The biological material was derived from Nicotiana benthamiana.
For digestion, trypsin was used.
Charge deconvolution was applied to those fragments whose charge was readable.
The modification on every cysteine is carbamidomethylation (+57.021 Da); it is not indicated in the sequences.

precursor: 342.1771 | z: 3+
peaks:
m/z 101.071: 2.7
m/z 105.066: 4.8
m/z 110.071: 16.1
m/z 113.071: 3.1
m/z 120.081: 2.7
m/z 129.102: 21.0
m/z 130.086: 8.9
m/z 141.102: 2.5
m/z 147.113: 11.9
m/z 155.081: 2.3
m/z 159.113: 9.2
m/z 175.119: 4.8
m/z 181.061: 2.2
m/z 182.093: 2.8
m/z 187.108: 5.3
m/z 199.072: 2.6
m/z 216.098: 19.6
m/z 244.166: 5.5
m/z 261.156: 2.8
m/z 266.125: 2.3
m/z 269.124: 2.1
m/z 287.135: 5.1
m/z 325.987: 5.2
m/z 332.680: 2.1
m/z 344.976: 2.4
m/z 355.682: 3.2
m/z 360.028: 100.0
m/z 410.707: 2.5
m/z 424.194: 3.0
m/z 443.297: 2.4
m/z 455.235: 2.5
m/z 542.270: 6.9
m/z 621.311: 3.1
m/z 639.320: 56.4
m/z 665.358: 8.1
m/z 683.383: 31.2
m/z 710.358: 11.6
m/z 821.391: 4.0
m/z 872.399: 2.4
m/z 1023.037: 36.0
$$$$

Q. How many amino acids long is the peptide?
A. The peptide has 11 residues.

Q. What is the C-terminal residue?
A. It is lysine (K).

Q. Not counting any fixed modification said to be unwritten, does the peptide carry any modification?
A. No, none.

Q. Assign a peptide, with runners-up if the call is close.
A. VSQAPSGHGGK
ID confidence: confident

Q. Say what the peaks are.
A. 101.07 is imm Q, 110.07 is imm H, 129.10 is y1-18, 130.09 is y1-17, 147.11 is y1, 159.11 is a2, 187.11 is b2, 261.16 is y3, 269.12 is internal SQA-18, 287.14 is internal SQA, 355.68 is y8(2+), 410.71 is y9-18(2+), 455.24 is y5, 542.27 is y6, 621.31 is y7-18, 639.32 is y7, 710.36 is y8, 821.39 is b9